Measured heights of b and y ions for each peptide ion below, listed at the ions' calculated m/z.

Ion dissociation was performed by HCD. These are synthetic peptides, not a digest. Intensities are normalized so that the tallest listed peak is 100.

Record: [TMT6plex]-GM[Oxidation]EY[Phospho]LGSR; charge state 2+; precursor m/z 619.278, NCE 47
175.119 100 y1
262.151 35 y2
287.192 39 b1
319.172 30 y3
432.257 19 y4
434.227 5 b2
563.270 24 b3
675.286 19 y5
804.329 14 y6
806.299 4 b4

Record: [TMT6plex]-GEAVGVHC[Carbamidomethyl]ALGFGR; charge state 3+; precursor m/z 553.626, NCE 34
175.119 8 y1
232.140 3 y2
287.192 1 b1
379.209 3 y3
390.695 2 y7^2
416.234 8 b2
436.230 34 y4
440.248 41 b7^2
459.224 66 y8^2
487.271 22 b3
508.758 2 y9^2
520.263 30 b8^2
537.269 5 y10^2
549.314 30 y5
555.782 24 b9^2
586.340 16 b4
612.324 7 b10^2
620.352 61 y6
640.835 7 b11^2
643.361 93 b5
742.430 85 b6
742.880 2 b13^2
780.382 100 y7
879.489 4 b7
917.441 20 y8
1016.509 2 y9
1073.531 4 y10

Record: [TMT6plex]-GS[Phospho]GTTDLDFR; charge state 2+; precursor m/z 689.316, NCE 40
175.119 19 y1
287.192 7 b1
322.187 100 y2
437.214 1 y3
454.190 1 b2
550.298 10 y4
828.334 2 b6
924.442 2 y8
1056.445 1 b8

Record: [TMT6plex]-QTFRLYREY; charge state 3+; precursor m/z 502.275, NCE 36
120.081 76 immonium F
182.081 29 y1
358.229 47 b1
381.727 48 b4^2
438.269 21 b5^2
459.276 100 b2
467.225 35 y3
519.800 30 b6^2
574.298 12 y8^2
606.345 35 b3
630.288 66 y4
743.372 91 y5

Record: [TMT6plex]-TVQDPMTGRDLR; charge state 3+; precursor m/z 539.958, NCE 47
175.119 45 y1
288.203 100 y2
331.218 32 b1
403.230 3 y3
430.286 27 b2
473.250 20 y8^2
558.345 15 b3
673.372 44 b4
717.400 1 y6
848.441 1 y7
945.493 2 y8

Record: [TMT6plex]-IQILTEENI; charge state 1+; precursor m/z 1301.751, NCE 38
343.254 42 b1
471.313 100 b2
584.397 43 b3
697.481 25 b4
798.529 11 b5
927.571 7 b6
1056.614 3 b7
1170.657 2 b8

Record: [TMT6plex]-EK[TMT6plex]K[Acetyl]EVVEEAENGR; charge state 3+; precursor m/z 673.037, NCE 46
175.119 49 y1
232.140 18 y2
346.183 44 y3
358.739 9 b2^2
359.213 31 b1
443.792 32 b3^2
475.226 8 y4
508.313 100 b4^2
546.263 38 y5
557.847 43 b5^2
607.381 25 b6^2
671.903 21 b7^2
675.306 21 y6
736.424 10 b8^2
804.348 12 y7
903.417 12 y8
1002.485 10 y9
1015.619 7 b4
1131.528 6 y10
1301.633 6 y11

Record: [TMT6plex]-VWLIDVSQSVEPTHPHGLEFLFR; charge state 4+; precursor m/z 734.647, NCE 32
175.119 6 y1
329.239 6 b1
509.777 2 y8^2
515.318 10 b2
558.303 6 y9^2
582.340 4 y4
626.833 6 y10^2
628.402 51 b3
677.357 2 y11^2
711.382 2 y5
725.883 65 y12^2
741.486 27 b4
790.404 14 y13^2
824.466 6 y6
839.939 31 y14^2
856.513 100 b5
881.488 10 y7
883.455 65 y15^2
947.484 12 y16^2
955.581 27 b6
991.000 33 y17^2
1018.547 4 y8
1040.534 2 y18^2
1042.613 12 b7
1098.048 4 y19^2
1115.600 45 y9
1252.659 4 y10
1450.759 6 y12

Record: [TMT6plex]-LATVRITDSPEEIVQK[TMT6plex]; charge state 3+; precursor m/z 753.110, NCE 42
343.254 59 b1
376.276 100 y1
385.758 22 b5^2
414.291 22 b2
492.824 7 b7^2
504.334 62 y2
515.339 32 b3
550.337 89 b8^2
593.853 10 b9^2
603.403 42 y3
614.407 19 b4
706.901 22 b11^2
716.487 15 y4
770.509 4 b5
771.422 49 b12^2
827.964 9 b13^2
845.529 12 y5
941.528 8 b15^2
974.572 5 y6
1071.625 7 y7
1099.667 14 b8
1158.657 9 y8
1541.837 4 b12

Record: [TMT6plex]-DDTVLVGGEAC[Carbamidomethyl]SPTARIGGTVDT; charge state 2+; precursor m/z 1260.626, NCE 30
345.197 18 b1
460.224 42 b2
561.272 14 b3
660.340 34 b4
662.336 1 y7
773.424 44 b5
818.437 2 y8
872.493 50 b6
889.474 2 y9
929.514 10 b7
929.962 6 b16^2
986.536 11 b8
990.521 1 y10
1015.015 5 b18^2
1043.526 4 b19^2
1087.574 9 y11
1094.049 6 b20^2
1115.578 10 b9
1143.583 11 b21^2
1174.606 6 y12
1186.615 5 b10
1201.097 100 b22^2
1334.637 3 y13
1346.646 4 b11
1405.674 8 y14
1433.678 4 b12
1534.717 2 y15
1591.738 4 y16
1648.760 22 y17
1747.828 7 y18
1860.912 5 y19

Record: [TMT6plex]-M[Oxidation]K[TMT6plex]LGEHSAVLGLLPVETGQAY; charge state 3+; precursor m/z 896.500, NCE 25
182.081 1 y1
253.118 3 y2
381.177 2 y3
438.198 2 y4
539.246 4 y5
664.873 3 b8^2
668.289 4 y6
714.408 10 b9^2
770.950 10 b10^2
799.460 8 b11^2
856.003 41 b12^2
864.410 17 y8
912.544 100 b13^2
961.071 1 b14^2
977.494 3 y9
1010.605 17 b15^2
1075.126 20 b16^2
1125.650 7 b17^2
1147.599 1 y11
1154.161 7 b18^2
1218.190 4 b19^2

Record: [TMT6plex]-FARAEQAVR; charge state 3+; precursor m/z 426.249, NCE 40
175.119 100 y1
274.187 10 y2
302.692 14 b3^2
338.211 2 b4^2
345.224 20 y3
377.239 29 b1
402.732 29 b5^2
415.236 2 y7^2
448.276 24 b2
450.754 11 y8^2
466.761 46 b6^2
473.283 33 y4
502.280 33 b7^2
551.814 12 b8^2
602.326 16 y5
673.363 19 y6
804.457 2 b5
932.515 2 b6